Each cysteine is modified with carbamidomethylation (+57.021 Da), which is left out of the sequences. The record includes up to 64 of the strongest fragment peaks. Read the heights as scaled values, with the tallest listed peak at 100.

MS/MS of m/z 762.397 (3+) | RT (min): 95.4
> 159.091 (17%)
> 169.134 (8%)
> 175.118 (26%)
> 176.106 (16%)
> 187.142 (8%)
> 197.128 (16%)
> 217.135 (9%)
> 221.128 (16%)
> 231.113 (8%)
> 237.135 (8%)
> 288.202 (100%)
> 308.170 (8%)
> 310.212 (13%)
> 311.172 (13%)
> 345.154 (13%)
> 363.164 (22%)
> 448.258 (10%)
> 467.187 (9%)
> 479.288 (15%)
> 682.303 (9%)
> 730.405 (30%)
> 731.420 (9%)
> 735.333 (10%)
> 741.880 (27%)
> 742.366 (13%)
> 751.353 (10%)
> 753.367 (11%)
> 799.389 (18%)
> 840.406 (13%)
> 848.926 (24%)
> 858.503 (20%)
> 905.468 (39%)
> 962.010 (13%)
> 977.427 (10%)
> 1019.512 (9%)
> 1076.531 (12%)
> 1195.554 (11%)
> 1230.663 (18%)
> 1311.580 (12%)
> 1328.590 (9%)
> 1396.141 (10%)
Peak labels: 175.118 is y1 | 221.128 is a2 | 231.113 is b2-H2O | 288.202 is y2 | 345.154 is b3-H2O | 363.164 is b3 | 467.187 is internal VN(+0.98)HD | 479.288 is y8^2 | 730.405 is y6 | 741.880 is y13^2 | 799.389 is y14^2 | 840.406 is y15-NH3^2 | 848.926 is y15^2 | 858.503 is y7 | 905.468 is y16^2 | 962.010 is y17^2 | 1230.663 is y11 | 1311.580 is b12-NH3
Likeliest peptide: FTNLLVN(+0.98)HDGTDVKEVVDLR, probability 0.95
Modifications: deamidation on N7
Calculated monoisotopic mass: 2284.1699 Da
Share of listed intensity explained: 63%
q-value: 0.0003
Protein match: Uncharacterized protein (BATR1942_03655, A0ABM5LV06)
Taxon: Bacillus atrophaeus
Neutral mass: 2284.169 Da

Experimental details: Source organism: Bacillus atrophaeus ATCC 9372. Recorded for this sample: strain: ATCC 9372; material: spores; extract: SDS-PAGE single band, trypsin digest. Protease: trypsin. The experiment used Q Exactive HF as its mass spectrometer.